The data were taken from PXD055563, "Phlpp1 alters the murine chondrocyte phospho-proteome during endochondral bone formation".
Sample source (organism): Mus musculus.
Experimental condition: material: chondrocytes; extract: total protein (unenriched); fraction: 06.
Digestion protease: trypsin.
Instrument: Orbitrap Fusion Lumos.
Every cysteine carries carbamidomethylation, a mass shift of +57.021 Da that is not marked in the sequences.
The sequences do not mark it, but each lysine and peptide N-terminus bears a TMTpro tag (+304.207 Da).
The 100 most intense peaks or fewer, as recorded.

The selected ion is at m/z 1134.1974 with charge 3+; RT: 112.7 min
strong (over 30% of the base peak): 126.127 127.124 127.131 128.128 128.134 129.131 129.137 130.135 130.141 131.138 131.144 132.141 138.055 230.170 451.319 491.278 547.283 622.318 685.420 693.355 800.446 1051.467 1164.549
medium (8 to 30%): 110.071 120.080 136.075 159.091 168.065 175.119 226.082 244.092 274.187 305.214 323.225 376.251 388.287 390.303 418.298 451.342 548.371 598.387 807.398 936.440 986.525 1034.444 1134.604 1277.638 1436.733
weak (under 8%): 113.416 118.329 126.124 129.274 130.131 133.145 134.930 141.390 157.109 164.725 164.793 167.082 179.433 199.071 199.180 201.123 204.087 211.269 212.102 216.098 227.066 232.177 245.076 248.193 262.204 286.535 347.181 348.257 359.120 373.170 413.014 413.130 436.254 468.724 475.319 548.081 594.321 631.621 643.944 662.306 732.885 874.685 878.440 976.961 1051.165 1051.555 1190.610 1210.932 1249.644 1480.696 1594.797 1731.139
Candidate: ADMANEDLLSDGTNENESGFWDSFK
Chance of being right: 0.99
Chemical formula: C134[13C]14H220N32[15N]4O53S; Monoisotopic mass: 3399.5698 Da; Precursor error: +0.2 ppm; Intensity explained: 78%; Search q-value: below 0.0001; Source protein: UDP-glucose:glycoprotein glucosyltransferase 1 (Uggt1, Q6P5E4); Residues: 1213-1237; Observed mass: 3399.570 Da
Interpreted peaks:
451.319,y1
598.387,y2
685.420,y3
800.446,y4
986.525,y5
1190.610,y7
376.251,b1
491.278,b2
622.318,b3
693.355,b4
807.398,b5
936.440,b6
1051.467,b7
1164.549,b8
1277.638,b9
1034.444,b7-NH3
348.257,a1
594.321,a3
1249.644,a9
201.123,int LS
216.098,int TN
226.082,int NE-H2O
227.066,int ED-H2O
244.092,int NE
245.076,int ED
359.120,int NED
373.170,int LSDG
120.080,immonium F
159.091,immonium W
305.214,tag ion
126.124,tag reporter
126.127,tag reporter
127.124,tag reporter
127.131,tag reporter
128.128,tag reporter
128.134,tag reporter
129.131,tag reporter
129.137,tag reporter
130.131,tag reporter
130.135,tag reporter
130.141,tag reporter
131.138,tag reporter
131.144,tag reporter
132.141,tag reporter
133.145,tag reporter